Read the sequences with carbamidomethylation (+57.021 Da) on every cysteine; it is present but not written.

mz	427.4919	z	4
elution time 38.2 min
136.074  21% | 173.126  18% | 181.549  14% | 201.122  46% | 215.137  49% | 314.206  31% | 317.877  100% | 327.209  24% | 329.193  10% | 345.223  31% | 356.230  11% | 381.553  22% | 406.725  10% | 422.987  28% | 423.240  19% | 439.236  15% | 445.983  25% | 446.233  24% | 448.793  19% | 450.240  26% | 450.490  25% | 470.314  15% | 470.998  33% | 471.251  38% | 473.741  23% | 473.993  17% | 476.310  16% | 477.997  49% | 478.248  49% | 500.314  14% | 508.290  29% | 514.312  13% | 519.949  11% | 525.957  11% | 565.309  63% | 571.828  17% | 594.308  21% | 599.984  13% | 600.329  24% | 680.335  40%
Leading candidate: ARTLKRLGMDGYRGI - 99%
PTMs: none | Backbone bonds with an ion: 7 of 14 | Protein's organism: Homo sapiens | Observed mass: 1705.938 Da
Explained peaks:
imm(Y) 136.074
b3 329.193
y3 345.223
b10(3+) 381.553
precursor-18(4+) 422.987
precursor-17(4+) 423.240
b8(2+) 448.793
y4 508.290
b9(2+) 514.312
b14(3+) 525.957
y5 565.309
b10(2+) 571.828
b11(2+) 600.329
y6 680.335

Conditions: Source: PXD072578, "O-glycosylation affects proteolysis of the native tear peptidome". The biological material was derived from Homo sapiens. The sample: material: tear fluid; extract: endogenous peptides (10 kDa filtrate). Measurement was carried out with no protease digestion. Acquired on Orbitrap Eclipse with HCD.